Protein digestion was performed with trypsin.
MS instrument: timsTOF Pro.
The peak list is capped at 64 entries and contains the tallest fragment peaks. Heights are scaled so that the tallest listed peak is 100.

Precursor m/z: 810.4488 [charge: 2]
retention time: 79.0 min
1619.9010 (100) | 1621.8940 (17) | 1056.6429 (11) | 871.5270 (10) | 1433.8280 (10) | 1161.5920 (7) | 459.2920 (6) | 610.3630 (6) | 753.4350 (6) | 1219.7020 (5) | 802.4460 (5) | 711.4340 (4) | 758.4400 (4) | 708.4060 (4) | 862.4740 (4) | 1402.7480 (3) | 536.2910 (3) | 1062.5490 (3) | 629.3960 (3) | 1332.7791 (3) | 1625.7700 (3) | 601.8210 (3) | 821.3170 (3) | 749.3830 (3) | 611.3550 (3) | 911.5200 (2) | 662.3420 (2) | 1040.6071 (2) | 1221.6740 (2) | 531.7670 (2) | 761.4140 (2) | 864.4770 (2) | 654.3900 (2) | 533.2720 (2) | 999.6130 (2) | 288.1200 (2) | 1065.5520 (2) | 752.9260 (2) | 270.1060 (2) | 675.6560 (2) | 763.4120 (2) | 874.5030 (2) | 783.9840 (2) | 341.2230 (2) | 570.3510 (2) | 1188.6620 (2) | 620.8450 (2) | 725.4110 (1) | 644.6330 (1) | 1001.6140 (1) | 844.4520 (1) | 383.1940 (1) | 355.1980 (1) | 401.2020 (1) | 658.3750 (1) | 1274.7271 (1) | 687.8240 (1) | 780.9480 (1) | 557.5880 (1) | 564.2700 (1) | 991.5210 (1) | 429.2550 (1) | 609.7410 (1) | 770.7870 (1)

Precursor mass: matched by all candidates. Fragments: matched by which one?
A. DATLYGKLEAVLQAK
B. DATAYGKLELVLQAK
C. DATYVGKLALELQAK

A - DATLYGKLEAVLQAK.

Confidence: 99%
Matched peaks:
y4+ 459.2920
y6+ 629.3960
y7+ 758.4400
y8+ 871.5270
y9+ 999.6130
y10+ 1056.6429
y11+ 1219.7020
y11++ 610.3630
y12+ 1332.7791
y13+ 1433.8280
y14++ 752.9260
b3+ 288.1200
b4+ 401.2020
b5+ 564.2700
b7+ 749.3830
b8+ 862.4740
b9+ 991.5210
b10+ 1062.5490
b10++ 531.7670
b11+ 1161.5920
b13+ 1402.7480
y12-NH3++ 658.3750
y13-H2O++ 708.4060
b3-H2O+ 270.1060
b4-H2O+ 383.1940
b8-H2O+ 844.4520
p+ 1619.9010